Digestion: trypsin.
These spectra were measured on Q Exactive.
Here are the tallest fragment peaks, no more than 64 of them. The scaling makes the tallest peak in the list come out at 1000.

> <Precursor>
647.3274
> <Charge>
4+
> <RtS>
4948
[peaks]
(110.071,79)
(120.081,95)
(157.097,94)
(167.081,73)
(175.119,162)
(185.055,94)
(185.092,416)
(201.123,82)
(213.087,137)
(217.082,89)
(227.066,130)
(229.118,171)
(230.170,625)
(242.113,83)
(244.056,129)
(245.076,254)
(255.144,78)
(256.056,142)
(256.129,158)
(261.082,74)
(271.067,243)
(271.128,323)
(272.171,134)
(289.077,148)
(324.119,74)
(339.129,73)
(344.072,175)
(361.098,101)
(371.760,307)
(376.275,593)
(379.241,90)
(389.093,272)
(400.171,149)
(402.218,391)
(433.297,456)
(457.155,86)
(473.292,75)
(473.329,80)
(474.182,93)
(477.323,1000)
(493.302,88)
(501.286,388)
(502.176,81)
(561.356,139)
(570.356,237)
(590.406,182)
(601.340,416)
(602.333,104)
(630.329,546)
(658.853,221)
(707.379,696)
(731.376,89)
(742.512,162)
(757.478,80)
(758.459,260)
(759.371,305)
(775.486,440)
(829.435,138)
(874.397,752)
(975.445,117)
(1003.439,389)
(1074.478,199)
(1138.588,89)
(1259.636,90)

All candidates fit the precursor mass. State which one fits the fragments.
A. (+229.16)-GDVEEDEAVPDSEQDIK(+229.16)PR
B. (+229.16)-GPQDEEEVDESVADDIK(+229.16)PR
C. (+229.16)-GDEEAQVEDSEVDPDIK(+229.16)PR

Final answer: A, (+229.16)-GDVEEDEAVPDSEQDIK(+229.16)PR. How many b and y ions match? 15 for A, 4 for B and 5 for C.

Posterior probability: 0.99
Peak labels: 175.119 [y1], 272.171 [y2], 742.512 [y4], 371.760 [y4(2+)], 493.302 [y6(2+)], 601.340 [y8(2+)], 658.853 [y9(2+)], 707.379 [y10(2+)], 402.218 [b2], 501.286 [b3], 630.329 [b4], 759.371 [b5], 874.397 [b6], 1003.439 [b7], 1074.478 [b8], 255.144 [y2-17], 473.292 [a3], 602.333 [a4], 731.376 [a5], 975.445 [a7], 230.170 [cleaved tag]